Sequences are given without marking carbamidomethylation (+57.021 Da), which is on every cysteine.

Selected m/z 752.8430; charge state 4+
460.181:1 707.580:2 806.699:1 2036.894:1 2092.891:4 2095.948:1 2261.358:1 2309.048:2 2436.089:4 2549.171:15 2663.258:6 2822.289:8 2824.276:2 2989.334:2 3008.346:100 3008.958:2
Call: DACIIEK[hydroxyisobutyryl]GEEHCGHLIEAHKECMR (confidence 20%); alternatively DACIIEKGEEHCGHLIEAHK[hydroxyisobutyryl]ECMR (confidence 15%)
What each peak is for the first candidate: 460.181 -> b(4); 2436.089 -> y(19); 2549.171 -> y(20); 2822.289 -> y(22); 3008.346 -> prec

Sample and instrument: Material from Mus musculus was analysed. Recorded for this sample: material: kidney. Enzymatic digestion was performed using trypsin. Recorded on timsTOF Pro. Fragment peaks have been charge-reduced to 1+ wherever their charge could be determined.